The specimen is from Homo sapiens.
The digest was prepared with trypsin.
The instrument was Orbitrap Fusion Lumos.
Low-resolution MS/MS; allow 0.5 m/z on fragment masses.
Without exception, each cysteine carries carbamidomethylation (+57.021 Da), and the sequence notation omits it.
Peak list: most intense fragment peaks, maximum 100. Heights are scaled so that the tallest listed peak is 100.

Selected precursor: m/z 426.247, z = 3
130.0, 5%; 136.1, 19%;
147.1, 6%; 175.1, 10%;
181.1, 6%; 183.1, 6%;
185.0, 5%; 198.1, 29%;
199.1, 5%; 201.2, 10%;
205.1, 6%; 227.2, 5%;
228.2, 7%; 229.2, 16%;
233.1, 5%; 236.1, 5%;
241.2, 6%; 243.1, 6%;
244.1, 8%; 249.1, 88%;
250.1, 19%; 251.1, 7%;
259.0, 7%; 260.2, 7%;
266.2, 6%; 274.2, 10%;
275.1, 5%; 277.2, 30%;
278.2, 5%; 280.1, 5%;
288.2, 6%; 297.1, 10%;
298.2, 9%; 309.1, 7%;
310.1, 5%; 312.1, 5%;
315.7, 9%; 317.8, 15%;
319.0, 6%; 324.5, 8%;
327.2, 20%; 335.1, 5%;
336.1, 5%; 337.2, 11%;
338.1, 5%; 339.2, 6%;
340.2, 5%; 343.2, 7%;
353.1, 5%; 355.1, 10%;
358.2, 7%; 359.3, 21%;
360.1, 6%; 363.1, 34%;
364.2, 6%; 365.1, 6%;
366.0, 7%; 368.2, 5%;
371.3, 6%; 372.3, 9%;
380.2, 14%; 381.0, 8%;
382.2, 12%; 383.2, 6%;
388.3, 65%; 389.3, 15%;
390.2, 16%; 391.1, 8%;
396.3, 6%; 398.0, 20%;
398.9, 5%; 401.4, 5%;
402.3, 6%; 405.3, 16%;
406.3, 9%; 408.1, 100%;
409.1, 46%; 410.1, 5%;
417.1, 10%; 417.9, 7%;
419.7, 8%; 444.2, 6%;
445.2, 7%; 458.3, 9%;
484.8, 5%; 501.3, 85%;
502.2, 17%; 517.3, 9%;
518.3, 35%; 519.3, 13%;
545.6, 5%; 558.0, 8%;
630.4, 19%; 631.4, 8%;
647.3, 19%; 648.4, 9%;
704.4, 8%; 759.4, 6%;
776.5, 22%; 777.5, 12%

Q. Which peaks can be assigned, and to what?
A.
* 175.1 = y1
* 274.2 = y2
* 388.3 = y3
* 517.3 = y4
* 630.4 = y5
* 759.4 = y6
* 380.2 = y6^2
* 405.3 = b3
* 518.3 = b4
* 324.5 = b5^2
* 501.3 = b4-NH3
* 136.1 = immonium Y
* 389.3 = y3 M+1
* 519.3 = b4 M+1
* 631.4 = y5 M+1

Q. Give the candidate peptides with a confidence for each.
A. KYILEIENVR
Posterior probability: 0.98